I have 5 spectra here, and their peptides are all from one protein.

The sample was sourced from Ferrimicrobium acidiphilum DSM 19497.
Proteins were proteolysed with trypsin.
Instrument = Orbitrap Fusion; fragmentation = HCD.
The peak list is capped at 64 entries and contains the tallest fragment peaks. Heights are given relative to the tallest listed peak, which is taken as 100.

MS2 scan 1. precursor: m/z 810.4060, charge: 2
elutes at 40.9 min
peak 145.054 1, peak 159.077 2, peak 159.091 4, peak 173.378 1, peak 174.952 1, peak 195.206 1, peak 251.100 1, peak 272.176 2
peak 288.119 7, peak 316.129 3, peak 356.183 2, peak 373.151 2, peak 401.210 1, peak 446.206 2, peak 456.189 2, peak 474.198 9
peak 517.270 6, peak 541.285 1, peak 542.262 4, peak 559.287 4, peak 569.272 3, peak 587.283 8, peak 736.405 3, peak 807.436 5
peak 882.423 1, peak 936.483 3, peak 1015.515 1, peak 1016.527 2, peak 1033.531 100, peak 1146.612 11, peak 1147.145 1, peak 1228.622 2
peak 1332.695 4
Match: TGEWLPEATIEAFR
Confidence: 99%
Peak annotations:
736.41: y6
807.44: y7
936.48: y8
1033.53: y9
517.27: y9²⁺
1146.61: y10
1332.70: y11
159.08: b2
288.12: b3
474.20: b4
587.28: b5
1015.52: y9-H2O
456.19: b4-H2O
569.27: b5-H2O
446.21: a4
559.29: a5
316.13: int(EW)
373.15: int(GEW)
159.09: immonium W

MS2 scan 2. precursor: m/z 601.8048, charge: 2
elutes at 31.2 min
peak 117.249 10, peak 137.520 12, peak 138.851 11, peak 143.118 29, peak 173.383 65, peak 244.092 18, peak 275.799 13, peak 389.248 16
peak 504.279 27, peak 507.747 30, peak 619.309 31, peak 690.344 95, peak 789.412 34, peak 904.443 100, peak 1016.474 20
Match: GLQDVADDITR
Confidence: 99%
Peak annotations:
389.25: y3
504.28: y4
619.31: y5
690.34: y6
789.41: y7
904.44: y8
507.75: y9-H2O²⁺
143.12: a2
244.09: int(QD)

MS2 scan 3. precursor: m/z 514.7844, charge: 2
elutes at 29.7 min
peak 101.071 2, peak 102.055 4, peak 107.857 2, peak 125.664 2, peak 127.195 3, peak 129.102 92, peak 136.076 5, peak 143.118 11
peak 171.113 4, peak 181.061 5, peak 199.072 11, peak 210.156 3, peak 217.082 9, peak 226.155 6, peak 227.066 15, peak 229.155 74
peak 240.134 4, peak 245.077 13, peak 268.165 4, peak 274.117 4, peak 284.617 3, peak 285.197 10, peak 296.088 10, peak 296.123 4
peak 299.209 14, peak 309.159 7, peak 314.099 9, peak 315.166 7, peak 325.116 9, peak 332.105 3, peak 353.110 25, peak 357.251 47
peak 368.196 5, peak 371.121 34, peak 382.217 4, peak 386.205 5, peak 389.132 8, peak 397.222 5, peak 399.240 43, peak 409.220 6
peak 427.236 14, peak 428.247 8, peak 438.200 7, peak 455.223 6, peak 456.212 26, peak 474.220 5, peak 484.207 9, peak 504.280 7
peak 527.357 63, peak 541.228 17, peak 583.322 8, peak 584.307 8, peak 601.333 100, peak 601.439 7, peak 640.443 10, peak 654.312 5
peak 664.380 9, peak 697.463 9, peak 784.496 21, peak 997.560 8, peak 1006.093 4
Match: EDSGIGIKPI
Confidence: 99%
Peak annotations:
229.16: y2
357.25: y3
527.36: y5
640.44: y6
697.46: y7
784.50: y8
245.08: b2
389.13: b4
227.07: b2-H2O
314.10: b3-H2O
371.12: b4-H2O
484.21: b5-H2O
541.23: b6-H2O
654.31: b7-H2O
102.06: a1
217.08: a2
299.21: int(GIK)
315.17: int(SGIG)

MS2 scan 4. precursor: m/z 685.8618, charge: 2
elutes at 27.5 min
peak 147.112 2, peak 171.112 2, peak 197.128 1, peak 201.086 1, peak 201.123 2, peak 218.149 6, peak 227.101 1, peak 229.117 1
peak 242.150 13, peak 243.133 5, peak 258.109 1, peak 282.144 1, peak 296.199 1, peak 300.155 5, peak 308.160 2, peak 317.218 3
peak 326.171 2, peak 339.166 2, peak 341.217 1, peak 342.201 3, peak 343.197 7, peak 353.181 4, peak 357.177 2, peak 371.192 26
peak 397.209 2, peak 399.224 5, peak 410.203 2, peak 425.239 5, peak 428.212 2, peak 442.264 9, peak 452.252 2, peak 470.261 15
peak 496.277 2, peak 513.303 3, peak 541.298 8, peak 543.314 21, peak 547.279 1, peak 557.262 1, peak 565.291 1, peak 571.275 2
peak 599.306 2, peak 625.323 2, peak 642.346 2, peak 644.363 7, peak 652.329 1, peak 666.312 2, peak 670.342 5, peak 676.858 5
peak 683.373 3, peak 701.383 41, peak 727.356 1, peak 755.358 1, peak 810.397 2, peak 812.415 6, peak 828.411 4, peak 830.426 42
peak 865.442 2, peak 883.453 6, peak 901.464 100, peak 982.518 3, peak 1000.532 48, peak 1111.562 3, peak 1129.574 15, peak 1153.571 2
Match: AGLEVAEGTPEVAK
Confidence: 99%
Peak annotations:
147.11: y1
218.15: y2
317.22: y3
543.31: y5
644.36: y6
701.38: y7
830.43: y8
901.46: y9
1000.53: y10
1129.57: y11
565.29: y11²⁺
242.15: b3
371.19: b4
470.26: b5
541.30: b6
670.34: b7
727.36: b8
828.41: b9
1153.57: b12
201.12: y2-NH3
683.37: y7-H2O
812.42: y8-H2O
883.45: y9-H2O
982.52: y10-H2O
1111.56: y11-H2O
353.18: b4-H2O
452.25: b5-H2O
652.33: b7-H2O
810.40: b9-H2O
343.20: a4
442.26: a5
513.30: a6
642.35: a7
676.86: parent-H2O²⁺
171.11: int(GL)
201.09: int(AE)
227.10: int(PE)
229.12: int(EV)
243.13: int(LE)
258.11: int(AEG)
282.14: int(GLE-H2O)
300.16: int(GLE)
308.16: int(PEV-H2O)
326.17: int(PEV)
342.20: int(LEV)
357.18: int(VAEG)
397.21: int(PEVA)
399.22: int(GLEV)

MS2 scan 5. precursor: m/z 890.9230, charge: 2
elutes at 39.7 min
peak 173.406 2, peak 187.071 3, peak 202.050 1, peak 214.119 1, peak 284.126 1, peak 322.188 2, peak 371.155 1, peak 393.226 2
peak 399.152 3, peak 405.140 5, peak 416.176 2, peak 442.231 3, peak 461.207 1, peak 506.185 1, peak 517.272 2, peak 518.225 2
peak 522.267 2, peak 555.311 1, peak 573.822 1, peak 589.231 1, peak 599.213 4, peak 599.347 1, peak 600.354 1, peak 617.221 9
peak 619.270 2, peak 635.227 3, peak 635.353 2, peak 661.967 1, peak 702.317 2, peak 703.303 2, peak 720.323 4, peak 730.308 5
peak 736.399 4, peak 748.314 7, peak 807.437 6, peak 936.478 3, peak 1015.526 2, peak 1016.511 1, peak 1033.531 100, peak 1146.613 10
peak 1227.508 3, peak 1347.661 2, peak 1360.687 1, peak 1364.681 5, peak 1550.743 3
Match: ETGEW[+31.9898]LPEATIEAFR
Confidence: 90%
Peak annotations:
322.19: y2
393.23: y3
522.27: y4
635.35: y5
736.40: y6
807.44: y7
936.48: y8
1033.53: y9
517.27: y9²⁺
1146.61: y10
1364.68: y11
1550.74: y13
635.23: b5
748.31: b6
1015.53: y9-H2O
1016.51: y9-NH3
1347.66: y11-NH3
399.15: b4-H2O
617.22: b5-H2O
730.31: b6-H2O
720.32: a6
187.07: int(GE)
405.14: int(GEW[+31.9898])
461.21: int(EW[+31.9898]L)
506.19: int(TGEW[+31.9898])
518.23: int(GEW[+31.9898]L)

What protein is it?
Isocitrate dehydrogenase [NADP] (icd2, A0A0D8FUQ2).

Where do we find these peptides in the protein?
ETGEWLPEATIEAFR (66-80), TGEWLPEATIEAFR (67-80), AGLEVAEGTPEVAK (148-161), EDSGIGIKPI (176-185), GLQDVADDITR (350-360).

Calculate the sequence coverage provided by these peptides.
50 of 398 residues; coverage 13%.